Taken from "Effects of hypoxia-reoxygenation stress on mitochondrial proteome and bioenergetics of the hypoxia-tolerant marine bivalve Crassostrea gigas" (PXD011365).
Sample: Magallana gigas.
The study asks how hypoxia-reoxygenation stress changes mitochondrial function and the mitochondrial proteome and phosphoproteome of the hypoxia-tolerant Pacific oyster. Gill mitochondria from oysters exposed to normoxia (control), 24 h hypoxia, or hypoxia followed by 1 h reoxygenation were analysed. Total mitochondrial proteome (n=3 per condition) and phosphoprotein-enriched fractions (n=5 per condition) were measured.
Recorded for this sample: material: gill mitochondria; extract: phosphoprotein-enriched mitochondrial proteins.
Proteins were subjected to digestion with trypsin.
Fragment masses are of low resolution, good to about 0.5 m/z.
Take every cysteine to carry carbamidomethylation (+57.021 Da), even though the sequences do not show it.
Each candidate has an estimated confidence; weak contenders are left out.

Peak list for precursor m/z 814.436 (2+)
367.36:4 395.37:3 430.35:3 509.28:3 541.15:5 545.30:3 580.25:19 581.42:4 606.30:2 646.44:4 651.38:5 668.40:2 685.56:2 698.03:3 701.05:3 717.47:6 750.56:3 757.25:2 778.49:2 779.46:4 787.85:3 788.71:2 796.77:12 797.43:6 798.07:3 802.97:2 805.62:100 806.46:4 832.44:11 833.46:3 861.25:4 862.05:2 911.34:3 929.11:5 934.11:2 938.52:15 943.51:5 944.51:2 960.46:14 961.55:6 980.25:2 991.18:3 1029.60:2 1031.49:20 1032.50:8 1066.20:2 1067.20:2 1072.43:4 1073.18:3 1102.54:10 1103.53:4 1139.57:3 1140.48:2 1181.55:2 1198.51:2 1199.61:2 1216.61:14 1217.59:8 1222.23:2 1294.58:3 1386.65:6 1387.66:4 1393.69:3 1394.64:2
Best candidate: QLGINAAQDATDLVAK (99%)
Modifications: none
Intensity explained: 71%
Backbone bonds with an ion: 10 of 15
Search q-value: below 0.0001
Measured neutral mass: 1626.857 Da
Fragment ions:
b4-NH3+: 395.37
y4+: 430.35
b5-NH3+: 509.28
y5+: 545.30
b6-NH3+: 580.25
b6-NH3+ M+1: 581.42
y6+: 646.44
b7-NH3+: 651.38
b7+: 668.40
y7+: 717.47
b8-H2O+: 778.49
b8-NH3+: 779.46
precursor-H2O++: 805.62
y8+: 832.44
y8+ M+1: 833.46
y9-NH3+: 943.51
y9-NH3+ M+1: 944.51
y9+: 960.46
y9+ M+1: 961.55
y10+: 1031.49
y10+ M+1: 1032.50
y11+: 1102.54
y11+ M+1: 1103.53
b12-NH3+: 1181.55
y12-NH3+: 1199.61
y12+: 1216.61
y12+ M+1: 1217.59
b13-NH3+: 1294.58
y14+: 1386.65
y14+ M+1: 1387.66
b14-NH3+: 1393.69
b14-NH3+ M+1: 1394.64